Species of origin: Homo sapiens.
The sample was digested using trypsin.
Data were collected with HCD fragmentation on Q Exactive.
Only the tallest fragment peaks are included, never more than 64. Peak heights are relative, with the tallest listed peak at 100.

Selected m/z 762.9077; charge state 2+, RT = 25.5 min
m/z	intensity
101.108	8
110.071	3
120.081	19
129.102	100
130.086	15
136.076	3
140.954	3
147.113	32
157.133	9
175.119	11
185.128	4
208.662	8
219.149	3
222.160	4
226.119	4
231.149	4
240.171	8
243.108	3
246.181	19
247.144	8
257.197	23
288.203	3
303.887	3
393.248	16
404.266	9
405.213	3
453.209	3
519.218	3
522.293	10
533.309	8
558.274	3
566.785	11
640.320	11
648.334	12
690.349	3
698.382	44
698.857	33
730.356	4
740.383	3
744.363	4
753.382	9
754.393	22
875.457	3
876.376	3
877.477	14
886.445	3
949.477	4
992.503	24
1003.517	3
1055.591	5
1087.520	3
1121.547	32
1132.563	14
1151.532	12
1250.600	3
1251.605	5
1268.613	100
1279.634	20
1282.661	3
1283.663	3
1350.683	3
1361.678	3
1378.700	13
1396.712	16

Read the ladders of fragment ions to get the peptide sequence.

The precursor at m/z 762.9077 with charge 2+ has a neutral mass of 1523.801 Da.

The y series goes from the C-terminus, and its starting value is water plus a proton (19.018):
y1 147.113: +128.095 = K
y2 246.181: +99.068 = V
y3 393.248: +147.067 = F
y4 522.293: +129.045 = E
y? 877.477: +355.184 = a gap of unknown composition
y? 992.503: +115.026 = D
y? 1121.547: +129.044 = E
y? 1268.613: +147.066 = F
y? 1396.712: +128.099 = K
What is left from the last y ion to MH+: 128.10 = K

The b ladder begins at 1.007 (a proton) and is read from the N-terminus:
b2 257.197: +256.190 = tentatively K + K
b3 404.266: +147.069 = F
b4 533.309: +129.043 = E
b5 648.334: +115.025 = D
b7 875.457: +227.123 = a gap (could be A + R, or L/I + N, or Q + V, in either order)
b8 1003.517: +128.060 = Q
b9 1132.563: +129.046 = E
b10 1279.634: +147.071 = F
b11 1378.700: +99.066 = V
From the last b ion up to MH+ less water: 128.10 = K

These singly charged ions give only part of the sequence: KKFED<227.123>QEFVK.

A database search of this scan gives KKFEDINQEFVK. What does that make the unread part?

IN weighs 227.127, for the gap of 227.123.
Calculated mass 1523.798 Da; observed 1523.801 Da.

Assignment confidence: almost certain, 99%
Explained peaks:
147.113: y1 +K
246.181: y2 +V
393.248: y3 +F
522.293: y4 +E
877.477: y7 +INQ
992.503: y8 +D
1121.547: y9 +E
1268.613: y10 +F
1396.712: y11 +K
698.857: y11++
257.197: b2 +KK
404.266: b3 +F
533.309: b4 +E
648.334: b5 +D
875.457: b7 +IN
1003.517: b8 +Q
1132.563: b9 +E
566.785: b9++
1279.634: b10 +F
640.320: b10++
1378.700: b11 +V
129.102: y1-H2O
130.086: y1-NH3
1250.600: y10-H2O
690.349: y11-NH3++
240.171: b2-NH3
558.274: b9-NH3++
1361.678: b11-NH3
101.108: a1
754.393: precursor-NH3++
219.149: internal FV-CO
243.108: internal NQ
247.144: internal FV
405.213: internal KFE
519.218: internal NQEF
120.081: imm F